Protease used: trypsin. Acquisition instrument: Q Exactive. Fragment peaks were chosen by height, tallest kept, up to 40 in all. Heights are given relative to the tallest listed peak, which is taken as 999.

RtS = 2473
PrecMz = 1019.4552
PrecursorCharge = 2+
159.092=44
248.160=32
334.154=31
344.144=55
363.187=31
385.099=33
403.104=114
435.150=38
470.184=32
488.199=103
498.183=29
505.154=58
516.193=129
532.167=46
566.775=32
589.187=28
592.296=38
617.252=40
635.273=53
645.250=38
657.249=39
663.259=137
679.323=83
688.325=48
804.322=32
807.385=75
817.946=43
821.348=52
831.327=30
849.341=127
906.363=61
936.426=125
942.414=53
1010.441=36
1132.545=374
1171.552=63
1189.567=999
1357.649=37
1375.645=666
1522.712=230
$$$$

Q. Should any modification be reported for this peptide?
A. No modifications to list.

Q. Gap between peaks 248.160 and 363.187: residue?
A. Subtraction gives 115.027, which matches the residue mass of aspartate (D) (115.027).

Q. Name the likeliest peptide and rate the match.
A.
1. GDDDLFWGPVEQSTQDTK, probability 99%

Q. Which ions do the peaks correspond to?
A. 159.092 -> imm W, 248.160 -> y2, 334.154 -> int FW, 344.144 -> int DDL, 363.187 -> y3, 385.099 -> b4-H2O, 403.104 -> b4, 488.199 -> a5, 498.183 -> b5-H2O, 516.193 -> b5, 566.775 -> y10++, 592.296 -> y5, 645.250 -> b6-H2O, 663.259 -> b6, 679.323 -> y6, 688.325 -> y12++, 807.385 -> y7, 821.348 -> a7, 831.327 -> b7-H2O, 849.341 -> b7, 906.363 -> b8, 936.426 -> y8, 1010.441 -> parent-H2O++, 1132.545 -> y10, 1171.552 -> y11-H2O, 1189.567 -> y11, 1357.649 -> y12-H2O, 1375.645 -> y12, 1522.712 -> y13

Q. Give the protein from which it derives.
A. Protein ESSENTIAL FOR POTEXVIRUS ACCUMULATION 1 (EXA1, Q9FMM3), residues 1491 to 1508 (not unique: other genes encoding it, 4).